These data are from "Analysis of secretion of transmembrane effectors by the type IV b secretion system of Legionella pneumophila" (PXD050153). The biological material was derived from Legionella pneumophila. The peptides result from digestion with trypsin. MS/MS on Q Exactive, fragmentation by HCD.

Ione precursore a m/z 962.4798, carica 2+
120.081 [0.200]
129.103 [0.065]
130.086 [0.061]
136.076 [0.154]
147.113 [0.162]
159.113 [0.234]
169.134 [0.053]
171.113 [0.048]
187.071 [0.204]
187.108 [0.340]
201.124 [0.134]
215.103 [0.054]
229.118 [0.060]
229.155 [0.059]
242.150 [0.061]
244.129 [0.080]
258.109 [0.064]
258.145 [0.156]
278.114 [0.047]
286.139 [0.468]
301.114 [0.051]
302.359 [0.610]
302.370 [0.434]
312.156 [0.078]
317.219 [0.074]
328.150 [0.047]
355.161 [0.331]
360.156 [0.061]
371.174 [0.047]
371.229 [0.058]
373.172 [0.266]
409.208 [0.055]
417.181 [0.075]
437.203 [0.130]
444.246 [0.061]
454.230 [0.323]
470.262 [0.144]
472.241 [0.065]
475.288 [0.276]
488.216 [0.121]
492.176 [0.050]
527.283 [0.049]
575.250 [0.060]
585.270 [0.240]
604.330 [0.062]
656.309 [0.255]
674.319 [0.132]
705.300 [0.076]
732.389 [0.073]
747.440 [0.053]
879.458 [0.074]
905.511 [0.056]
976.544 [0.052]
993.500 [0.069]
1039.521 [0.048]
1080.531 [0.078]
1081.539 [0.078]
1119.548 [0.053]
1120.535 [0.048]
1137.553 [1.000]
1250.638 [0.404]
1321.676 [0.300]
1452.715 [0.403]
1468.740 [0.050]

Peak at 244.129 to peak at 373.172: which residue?
Measured gap 129.043 versus residue mass 129.043: a match to glutamate (E).

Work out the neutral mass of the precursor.
1922.945 Da. Working: subtract the proton mass 1.00728 from the m/z, then multiply by 2.

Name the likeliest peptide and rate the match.
1) SVGEVMAIGSNFQESLQK | 99%

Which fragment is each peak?
y10 = 1137.553, VGE internal = 286.139, y11 = 1250.638, y13 = 1452.715, b2 = 187.108, b4-H2O = 355.161, b5-H2O = 454.230, y12 = 1321.676, y4 = 475.288, b4 = 373.172, b7-H2O = 656.309, b6-H2O = 585.270, a2 = 159.113, GE internal = 187.071, immonium F = 120.081, y1 = 147.113, y2-NH3 = 258.145, SL internal = 201.124, b7 = 674.319, b3 = 244.129, y9 iso1 = 1081.539, y9 = 1080.531, GEVM internal = 417.181, y7 = 879.458, y6 = 732.389, y8 = 993.500, y1-H2O = 129.103, b5 = 472.241, QE internal = 258.109, y5 = 604.330, EVM internal = 360.156, y1-NH3 = 130.086, a5 = 444.246, LQ internal = 242.150, EV internal = 229.118, y3-NH3 = 371.229, y10-H2O = 1119.548, y10-NH3 = 1120.535, IG internal = 171.113

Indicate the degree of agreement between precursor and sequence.
Compared with the calculated m/z (962.4777), the error amounts to +2.2 ppm.

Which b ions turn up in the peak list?
b2, b3, b4, b5 and b7.